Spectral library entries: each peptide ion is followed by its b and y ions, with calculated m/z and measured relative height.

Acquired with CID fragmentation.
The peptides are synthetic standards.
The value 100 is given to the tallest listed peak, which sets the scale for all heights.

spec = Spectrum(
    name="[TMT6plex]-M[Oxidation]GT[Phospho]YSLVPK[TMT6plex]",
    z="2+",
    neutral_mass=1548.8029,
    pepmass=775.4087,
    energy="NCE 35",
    ions=[(376.276, 6, "y1"), (377.206, 3, "b1"), (473.328, 100, "y2"), (572.397, 16, "y3"), (615.241, 3, "b3"), (685.481, 20, "y4"), (865.336, 2, "b5"), (935.576, 42, "y6"), (978.421, 4, "b6"), (1077.489, 41, "b7")]
)

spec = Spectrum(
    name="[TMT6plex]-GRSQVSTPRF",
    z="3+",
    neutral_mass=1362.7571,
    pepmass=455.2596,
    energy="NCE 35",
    ions=[(222.150, 17, "b2^2"), (329.695, 33, "b4^2"), (419.240, 33, "y3"), (422.746, 17, "b6^2"), (443.293, 17, "b2"), (473.269, 100, "b7^2"), (520.288, 17, "y4"), (521.796, 17, "b8^2"), (530.325, 67, "b3"), (599.846, 17, "b9^2"), (607.320, 83, "y5"), (706.388, 17, "y6")]
)

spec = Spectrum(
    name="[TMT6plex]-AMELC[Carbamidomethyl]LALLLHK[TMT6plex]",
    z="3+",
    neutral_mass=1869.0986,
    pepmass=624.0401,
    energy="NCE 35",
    ions=[(257.171, 20, "y2^2"), (313.713, 10, "y3^2"), (370.255, 7, "y4^2"), (376.276, 49, "y1"), (426.797, 7, "y5^2"), (432.248, 1, "b2"), (462.316, 3, "y6^2"), (513.335, 100, "y2"), (518.858, 2, "y7^2"), (561.290, 9, "b3"), (598.873, 2, "y8^2"), (626.419, 1, "y3"), (655.415, 4, "y9^2"), (674.374, 10, "b4"), (739.503, 27, "y4"), (747.922, 15, "b11^2"), (785.457, 2, "y11^2"), (834.405, 25, "b5"), (852.587, 10, "y5"), (923.624, 6, "y6"), (947.489, 9, "b6"), (1018.526, 26, "b7"), (1036.708, 1, "y7"), (1131.610, 15, "b8"), (1244.694, 8, "b9"), (1357.778, 7, "b10")]
)

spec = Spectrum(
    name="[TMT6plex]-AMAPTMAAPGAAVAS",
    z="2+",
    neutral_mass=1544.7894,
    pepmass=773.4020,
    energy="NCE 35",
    ions=[(301.207, 4, "b1"), (432.248, 2, "b2"), (503.285, 4, "b3"), (572.304, 54, "y7"), (600.338, 30, "b4"), (643.341, 9, "y8"), (701.385, 4, "b5"), (714.378, 7, "y9"), (832.426, 4, "b6"), (903.463, 16, "b7"), (974.500, 100, "b8"), (1043.519, 4, "y12"), (1071.553, 2, "b9"), (1114.556, 2, "y13"), (1199.611, 5, "b11"), (1245.597, 2, "y14"), (1270.649, 4, "b12")]
)

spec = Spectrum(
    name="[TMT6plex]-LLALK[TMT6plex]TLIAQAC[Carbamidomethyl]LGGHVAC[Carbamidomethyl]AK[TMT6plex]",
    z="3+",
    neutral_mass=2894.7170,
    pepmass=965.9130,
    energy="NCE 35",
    ions=[(343.254, 12, "b1"), (376.276, 25, "y1"), (447.313, 6, "y2"), (456.338, 7, "b2"), (457.758, 6, "y6^2"), (486.268, 5, "y7^2"), (499.362, 3, "b5^2"), (514.779, 4, "y8^2"), (527.375, 10, "b3"), (549.886, 8, "b6^2"), (571.321, 8, "y9^2"), (606.428, 23, "b7^2"), (607.344, 20, "y3"), (640.460, 7, "b4"), (651.336, 5, "y10^2"), (662.970, 25, "b8^2"), (678.381, 42, "y4"), (686.855, 5, "y11^2"), (698.489, 14, "b9^2"), (750.884, 5, "y12^2"), (762.518, 24, "b10^2"), (777.449, 31, "y5"), (786.403, 11, "y13^2"), (798.037, 25, "b11^2"), (842.945, 7, "y14^2"), (878.052, 22, "b12^2"), (899.487, 13, "y15^2"), (914.508, 19, "y6"), (934.594, 100, "b13^2"), (950.011, 9, "y16^2"), (971.529, 8, "y7"), (991.615, 14, "b15^2"), (997.717, 7, "b5"), (1028.551, 29, "y8"), (1060.145, 34, "b16^2"), (1098.765, 4, "b6"), (1109.679, 33, "b17^2"), (1128.640, 12, "y17^2"), (1141.635, 14, "y9"), (1145.198, 13, "b18^2"), (1185.182, 8, "y18^2"), (1211.849, 17, "b7"), (1220.700, 42, "y19^2"), (1225.213, 8, "b19^2"), (1260.732, 22, "b20^2"), (1277.242, 22, "y20^2"), (1301.666, 13, "y10"), (1324.933, 20, "b8"), (1372.703, 11, "y11"), (1395.970, 6, "b9"), (1500.761, 3, "y12"), (1524.029, 3, "b10"), (1571.798, 8, "y13"), (1595.066, 2, "b11"), (1684.882, 3, "y14"), (1755.097, 3, "b12")]
)

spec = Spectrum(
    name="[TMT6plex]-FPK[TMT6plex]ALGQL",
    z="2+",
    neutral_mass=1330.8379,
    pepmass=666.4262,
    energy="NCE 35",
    ions=[(377.239, 35, "b1"), (430.266, 1, "y4"), (451.797, 21, "b4^2"), (478.311, 3, "y7^2"), (501.303, 1, "y5"), (508.339, 40, "b5^2"), (536.850, 24, "b6^2"), (600.879, 94, "b7^2"), (831.549, 3, "b3"), (858.561, 3, "y6"), (902.586, 3, "b4"), (955.614, 100, "y7"), (1015.670, 3, "b5"), (1072.692, 5, "b6")]
)